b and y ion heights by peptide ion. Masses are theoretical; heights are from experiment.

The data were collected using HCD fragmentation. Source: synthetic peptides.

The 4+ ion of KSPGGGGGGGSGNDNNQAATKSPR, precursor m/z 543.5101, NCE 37
mz 157.097; i 6; label b3++ / mz 175.119; i 17; label y1 / mz 216.134; i 23; label b2 / mz 242.629; i 5; label b6++
mz 271.140; i 21; label b7++ / mz 272.172; i 51; label y2 / mz 294.677; i 15; label y5++ / mz 299.651; i 21; label b8++
mz 328.162; i 16; label b9++ / mz 330.195; i 15; label y6++ / mz 359.204; i 100; label y3 / mz 365.714; i 14; label y7++
mz 370.208; i 6; label b4 / mz 427.230; i 7; label b5 / mz 429.743; i 13; label y8++ / mz 484.251; i 10; label b6
mz 486.765; i 32; label y9++ / mz 487.299; i 27; label y4 / mz 541.273; i 22; label b7 / mz 543.234; i 4; label b14++
mz 543.786; i 47; label y10++ / mz 588.346; i 54; label y5 / mz 598.294; i 24; label b8 / mz 601.300; i 46; label y11++
mz 655.316; i 22; label b9 / mz 658.321; i 29; label y12++ / mz 659.383; i 78; label y6 / mz 686.832; i 51; label y13++
mz 712.337; i 35; label b10 / mz 730.421; i 79; label y7 / mz 799.369; i 7; label b11 / mz 856.391; i 7; label b12
mz 858.479; i 28; label y8 / mz 972.522; i 14; label y9

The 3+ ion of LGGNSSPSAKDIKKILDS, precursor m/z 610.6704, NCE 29
mz 106.050; i 4; label y1 / mz 171.113; i 25; label b2 / mz 221.077; i 5; label y2 / mz 228.134; i 8; label b3
mz 334.161; i 2; label y3 / mz 342.177; i 5; label b4 / mz 352.221; i 1; label y6++ / mz 408.763; i 11; label y7++
mz 429.209; i 2; label b5 / mz 447.245; i 3; label y4 / mz 466.277; i 1; label y8++ / mz 507.746; i 1; label b11++
mz 516.241; i 1; label b6 / mz 530.324; i 1; label y9++ / mz 565.843; i 1; label y10++ / mz 575.340; i 5; label y5
mz 609.359; i 2; label y11++ / mz 657.885; i 32; label y12++ / mz 692.383; i 17; label b14++ / mz 701.401; i 26; label y13++
mz 703.435; i 4; label y6 / mz 744.917; i 27; label y14++ / mz 748.925; i 12; label b15++ / mz 801.938; i 14; label y15++
mz 805.467; i 3; label b16++ / mz 816.519; i 3; label y7 / mz 830.449; i 40; label y16++ / mz 858.960; i 100; label y17++
mz 862.981; i 1; label b17++ / mz 931.546; i 3; label y8 / mz 1014.485; i 3; label b11 / mz 1059.641; i 1; label y9
mz 1314.763; i 3; label y12

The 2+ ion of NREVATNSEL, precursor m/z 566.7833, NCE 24
mz 132.102; i 28; label y1 / mz 261.145; i 17; label y2 / mz 348.177; i 17; label y3 / mz 393.199; i 10; label b7++
mz 400.194; i 9; label b3 / mz 436.715; i 43; label b8++ / mz 462.219; i 10; label y4 / mz 499.262; i 56; label b4
mz 501.236; i 37; label b9++ / mz 563.267; i 19; label y5 / mz 570.299; i 66; label b5 / mz 634.304; i 19; label y6
mz 671.347; i 55; label b6 / mz 785.390; i 81; label b7 / mz 872.422; i 100; label b8 / mz 1001.465; i 70; label b9

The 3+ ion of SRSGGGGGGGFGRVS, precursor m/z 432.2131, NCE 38
mz 106.050; i 5; label y1 / mz 205.118; i 4; label y2 / mz 223.111; i 1; label b5++ / mz 244.140; i 3; label b2
mz 251.622; i 2; label b6++ / mz 280.133; i 8; label b7++ / mz 283.158; i 10; label y5++ / mz 308.644; i 7; label b8++
mz 311.669; i 1; label y6++ / mz 331.172; i 1; label b3 / mz 337.154; i 2; label b9++ / mz 365.665; i 1; label b10++
mz 388.194; i 2; label b4 / mz 418.241; i 100; label y4 / mz 439.199; i 1; label b11++ / mz 445.215; i 6; label b5
mz 502.237; i 14; label b6 / mz 545.760; i 2; label b13++ / mz 559.258; i 18; label b7 / mz 565.309; i 25; label y5
mz 616.280; i 11; label b8 / mz 622.331; i 18; label y6 / mz 673.301; i 5; label b9 / mz 679.352; i 8; label y7
mz 730.323; i 12; label b10 / mz 736.374; i 3; label y8 / mz 793.395; i 1; label y9

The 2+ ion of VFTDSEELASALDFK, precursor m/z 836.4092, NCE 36
mz 147.113; i 33; label y1 / mz 247.144; i 69; label b2 / mz 294.181; i 100; label y2 / mz 348.192; i 6; label b3
mz 409.208; i 51; label y3 / mz 463.219; i 2; label b4 / mz 522.292; i 39; label y4 / mz 593.329; i 40; label y5
mz 605.304; i 3; label y11++ / mz 680.361; i 72; label y6 / mz 751.398; i 67; label y7 / mz 864.483; i 40; label y8
mz 993.525; i 35; label y9 / mz 1122.568; i 11; label y10 / mz 1209.600; i 22; label y11 / mz 1324.627; i 13; label y12
mz 1425.674; i 17; label y13

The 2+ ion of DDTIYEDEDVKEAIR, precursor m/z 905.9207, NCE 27
mz 175.119; i 12; label y1 / mz 231.061; i 9; label b2 / mz 288.203; i 4; label y2 / mz 332.109; i 78; label b3
mz 359.240; i 16; label y3 / mz 445.193; i 31; label b4 / mz 488.283; i 15; label y4 / mz 537.775; i 4; label y9++
mz 602.296; i 9; label y10++ / mz 608.256; i 11; label b5 / mz 616.378; i 19; label y5 / mz 683.828; i 71; label y11++
mz 715.446; i 20; label y6 / mz 737.299; i 7; label b6 / mz 740.370; i 30; label y12++ / mz 790.894; i 43; label y13++
mz 830.473; i 16; label y7 / mz 848.407; i 14; label y14++ / mz 852.326; i 3; label b7 / mz 959.516; i 23; label y8
mz 981.368; i 2; label b8 / mz 1074.543; i 45; label y9 / mz 1096.395; i 5; label b9 / mz 1195.464; i 2; label b10
mz 1203.585; i 56; label y10 / mz 1323.559; i 1; label b11 / mz 1366.649; i 100; label y11 / mz 1452.601; i 5; label b12
mz 1479.733; i 7; label y12 / mz 1523.638; i 2; label b13 / mz 1580.780; i 1; label y13 / mz 1636.722; i 3; label b14

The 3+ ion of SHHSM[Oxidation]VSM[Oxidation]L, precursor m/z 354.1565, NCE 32
mz 132.102; i 34; label y1 / mz 181.582; i 16; label b3++ / mz 225.098; i 82; label b2 / mz 298.616; i 100; label b5++
mz 348.150; i 44; label b6++ / mz 362.157; i 46; label b3 / mz 391.666; i 37; label b7++ / mz 449.189; i 28; label b4
mz 596.225; i 56; label b5